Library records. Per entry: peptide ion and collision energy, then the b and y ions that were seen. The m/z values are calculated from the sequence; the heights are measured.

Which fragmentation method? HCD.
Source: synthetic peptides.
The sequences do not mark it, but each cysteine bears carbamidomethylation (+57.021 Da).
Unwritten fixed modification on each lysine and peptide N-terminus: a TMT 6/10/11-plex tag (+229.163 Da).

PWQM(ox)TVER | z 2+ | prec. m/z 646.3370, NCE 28
175.12   999 [y1+],
641.36   250 [b3+],
1117.55   200 [b7+],
403.23   110 [y3+],
513.30   110 [b2+],
889.44   90 [b5+],
988.51   90 [b6+],
504.28   70 [y4+],
788.40   70 [b4+],
651.31   60 [y5+],
965.45   50 [y7+],
304.16   40 [y2+],
779.37   40 [y6+]

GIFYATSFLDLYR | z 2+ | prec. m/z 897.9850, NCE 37
451.27   999 [y3+],
175.12   569 [y1+],
400.28   559 [b2+],
287.19   490 [b1+],
547.34   400 [b3+],
710.41   300 [b4+],
781.44   240 [b5+],
882.49   130 [b6+],
1344.70   120 [b10+],
1085.56   110 [y9+],
338.18   100 [y2+],
969.52   100 [b7+],
1395.69   100 [y11+],
566.29   80 [y4+],
1248.63   80 [y10+],
1014.53   70 [y8+],
913.48   60 [y7+],
826.45   50 [y6+],
1116.59   50 [b8+],
679.38   30 [y5+],
1229.68   20 [b9+],
1508.78   20 [y12+]

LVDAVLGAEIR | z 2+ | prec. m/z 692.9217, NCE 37
288.20   999 [y2+],
828.49   929 [y8+],
557.35   809 [b3+],
727.46   639 [b5+],
343.25   579 [b1+],
175.12   500 [y1+],
1042.59   500 [y10+],
628.39   420 [b4+],
1097.64   380 [b9+],
943.52   350 [y9+],
840.54   270 [b6+],
442.32   240 [b2+],
897.56   230 [b7+],
968.60   210 [b8+],
658.39   150 [y6+],
545.30   120 [y5+],
757.46   110 [y7+],
417.25   30 [y3+],
488.28   20 [y4+]

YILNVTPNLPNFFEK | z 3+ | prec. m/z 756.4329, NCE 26
1010.55   999 [y6+],
933.56   969 [b6+],
505.78   619 [y6++],
667.87   460 [y9++],
1257.74   330 [b9+],
832.51   310 [b5+],
652.39   300 [y3+],
733.44   240 [b4+],
505.32   220 [y2+],
376.28   150 [y1+],
1334.73   150 [y9+],
1144.66   140 [b8+],
799.46   130 [y4+],
562.32   110 [y7++],
913.50   110 [y5+],
619.40   70 [b3+],
718.39   50 [y10++],
393.23   20 [b1+],
1123.63   20 [y7+],
1237.68   20 [y8+]

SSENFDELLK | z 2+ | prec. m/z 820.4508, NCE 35
909.42   999 [b6+],
376.28   929 [y1+],
1038.46   749 [b7+],
731.49   619 [y4+],
1151.54   559 [b8+],
489.36   480 [y2+],
1264.63   380 [b9+],
533.28   370 [b3+],
602.44   350 [y3+],
647.32   350 [b4+],
317.20   300 [b1+],
846.51   220 [y5+],
1107.62   220 [y7+],
404.23   190 [b2+],
794.39   180 [b5+],
993.58   170 [y6+],
1323.70   160 [y9+],
1236.67   130 [y8+]

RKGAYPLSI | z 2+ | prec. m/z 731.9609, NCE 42
566.36   999 [b6++],
517.83   739 [b5++],
436.30   539 [b4++],
622.90   370 [b7++],
219.13   320 [y2+],
386.27   320 [b1+],
666.41   290 [b8++],
429.27   220 [y4+],
1034.65   210 [b5+],
871.59   150 [b4+],
132.10   140 [y1+],
1131.70   60 [b6+],
800.55   40 [b3+]